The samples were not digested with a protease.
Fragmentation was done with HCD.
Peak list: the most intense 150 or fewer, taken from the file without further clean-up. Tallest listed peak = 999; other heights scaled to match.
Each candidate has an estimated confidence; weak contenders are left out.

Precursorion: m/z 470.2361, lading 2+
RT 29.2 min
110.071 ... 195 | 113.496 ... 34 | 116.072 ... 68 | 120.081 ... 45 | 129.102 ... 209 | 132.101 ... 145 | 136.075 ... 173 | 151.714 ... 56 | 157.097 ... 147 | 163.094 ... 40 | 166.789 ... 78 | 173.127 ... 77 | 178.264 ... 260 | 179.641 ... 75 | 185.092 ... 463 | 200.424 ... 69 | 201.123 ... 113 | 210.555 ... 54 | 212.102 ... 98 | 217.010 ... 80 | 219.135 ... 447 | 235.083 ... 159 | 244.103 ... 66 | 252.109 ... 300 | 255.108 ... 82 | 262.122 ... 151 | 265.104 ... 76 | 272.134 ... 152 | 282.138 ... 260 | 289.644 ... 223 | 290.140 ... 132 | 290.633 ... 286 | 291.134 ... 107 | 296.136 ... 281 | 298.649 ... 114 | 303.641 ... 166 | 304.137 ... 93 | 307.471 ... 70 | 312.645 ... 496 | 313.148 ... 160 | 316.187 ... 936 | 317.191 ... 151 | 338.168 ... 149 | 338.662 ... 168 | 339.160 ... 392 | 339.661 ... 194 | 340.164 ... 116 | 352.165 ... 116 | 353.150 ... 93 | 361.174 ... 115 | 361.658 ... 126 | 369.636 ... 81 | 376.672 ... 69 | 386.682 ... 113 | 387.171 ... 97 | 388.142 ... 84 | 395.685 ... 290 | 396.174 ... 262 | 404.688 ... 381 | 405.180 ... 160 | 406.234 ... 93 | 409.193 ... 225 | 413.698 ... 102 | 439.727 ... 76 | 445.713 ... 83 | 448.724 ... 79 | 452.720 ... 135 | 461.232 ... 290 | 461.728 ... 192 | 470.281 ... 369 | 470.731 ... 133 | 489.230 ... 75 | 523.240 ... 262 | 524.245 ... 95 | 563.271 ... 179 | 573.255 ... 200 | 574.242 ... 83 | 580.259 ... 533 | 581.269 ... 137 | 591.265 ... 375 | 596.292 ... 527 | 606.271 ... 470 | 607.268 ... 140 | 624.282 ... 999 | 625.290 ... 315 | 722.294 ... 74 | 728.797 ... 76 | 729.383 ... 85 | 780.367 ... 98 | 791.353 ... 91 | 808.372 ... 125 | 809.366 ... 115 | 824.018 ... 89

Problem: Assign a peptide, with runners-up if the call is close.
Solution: DRHNTPSL (high)

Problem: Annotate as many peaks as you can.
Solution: H immonium (110.07), y(1) (132.10), internal PS-CO (157.10), internal PS (185.09), y(2)-H2O (201.12), y(2) (219.14), internal HN (252.11), b(2)-NH3 (255.11), b(4)²⁺ (262.12), b(2) (272.13), b(5)-H2O²⁺ (303.64), b(5)-NH3²⁺ (304.14), b(5)²⁺ (312.65), b(5)²⁺ isotope (313.15), y(3) (316.19), y(3) isotope (317.19), b(6)-H2O²⁺ (352.17), b(6)²⁺ (361.17), b(7)-H2O²⁺ (395.69), b(7)-NH3²⁺ (396.17), b(7)²⁺ (404.69), b(3) (409.19), parent-H2O²⁺ (461.23), b(4) (523.24), b(4) isotope (524.25), a(5) (596.29), b(5)-H2O (606.27), b(5) (624.28), b(5) isotope (625.29), b(7)-NH3 (791.35), b(7) (808.37)

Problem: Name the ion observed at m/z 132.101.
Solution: At m/z 132.101: y(1), corresponding to the last residue (L), charge 1+.

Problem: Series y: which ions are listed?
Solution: y1, y2 and y3.